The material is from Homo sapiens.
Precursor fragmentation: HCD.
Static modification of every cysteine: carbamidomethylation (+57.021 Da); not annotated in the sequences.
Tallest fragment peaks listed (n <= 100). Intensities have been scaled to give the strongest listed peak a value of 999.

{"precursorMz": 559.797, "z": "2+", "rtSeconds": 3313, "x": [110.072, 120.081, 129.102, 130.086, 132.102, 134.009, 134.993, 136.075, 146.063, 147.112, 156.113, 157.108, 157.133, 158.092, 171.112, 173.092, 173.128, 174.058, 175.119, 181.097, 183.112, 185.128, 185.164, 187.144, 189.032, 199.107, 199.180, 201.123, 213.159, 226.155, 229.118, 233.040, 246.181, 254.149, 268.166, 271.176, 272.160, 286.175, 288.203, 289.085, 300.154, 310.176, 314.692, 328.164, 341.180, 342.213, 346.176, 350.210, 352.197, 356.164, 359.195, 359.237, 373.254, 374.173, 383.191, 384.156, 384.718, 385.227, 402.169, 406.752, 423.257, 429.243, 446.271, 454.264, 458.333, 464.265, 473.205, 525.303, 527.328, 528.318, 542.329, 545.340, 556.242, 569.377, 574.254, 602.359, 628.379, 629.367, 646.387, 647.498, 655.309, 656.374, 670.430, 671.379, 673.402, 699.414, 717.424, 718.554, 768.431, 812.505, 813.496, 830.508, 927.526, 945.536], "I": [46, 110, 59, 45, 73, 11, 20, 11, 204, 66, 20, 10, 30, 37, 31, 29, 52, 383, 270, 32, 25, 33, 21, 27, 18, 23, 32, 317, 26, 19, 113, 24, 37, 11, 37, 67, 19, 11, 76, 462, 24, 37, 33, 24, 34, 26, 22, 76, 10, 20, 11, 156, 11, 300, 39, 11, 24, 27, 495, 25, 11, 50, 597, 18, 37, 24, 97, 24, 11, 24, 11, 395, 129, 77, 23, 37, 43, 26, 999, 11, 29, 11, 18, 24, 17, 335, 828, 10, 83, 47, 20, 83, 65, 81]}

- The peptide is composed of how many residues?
  A total of 10 residues.

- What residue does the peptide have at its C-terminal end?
  Arginine (R).

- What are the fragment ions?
  175.119 y1+
288.203 y2+
359.237 y3+
446.271 y4+
545.340 y5+
646.387 y6+
717.424 y7+
830.508 y8+
945.536 y9+
174.058 b1+
289.085 b2+
402.169 b3+
473.205 b4+
574.254 b5+
157.108 y1-H2O+
158.092 y1-NH3+
271.176 y2-NH3+
342.213 y3-NH3+
429.243 y4-NH3+
527.328 y5-H2O+
528.318 y5-NH3+
628.379 y6-H2O+
314.692 y6-H2O++
699.414 y7-H2O+
350.210 y7-H2O++
812.505 y8-H2O+
406.752 y8-H2O++
927.526 y9-H2O+
464.265 y9-H2O++
384.156 b3-H2O+
556.242 b5-H2O+
655.309 b6-H2O+
146.063 a1+
374.173 a3+
157.133 int LA-CO
173.092 int AT
173.128 int TV-CO
183.112 int TV-H2O
185.128 int LA
201.123 int TV
229.118 int DL
254.149 int ATV-H2O
268.166 int LAT-H2O
272.160 int ATV
286.175 int LAT
300.154 int DLA
359.195 int ATVS

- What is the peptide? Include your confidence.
  (+42.01)-MDLATVSALR
Confidence: 0.99

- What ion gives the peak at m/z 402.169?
  Assignment for m/z 402.169: b3+, i.e. the first 3 residues (MDL), charge 1+.

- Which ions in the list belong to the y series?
  y1, y2, y3, y4, y5, y6, y7, y8 and y9.

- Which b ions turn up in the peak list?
  b1, b2, b3, b4 and b5.

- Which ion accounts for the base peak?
  At m/z 646.387 the ion is y6+, which denotes the last 6 residues (TVSALR), charge 1+.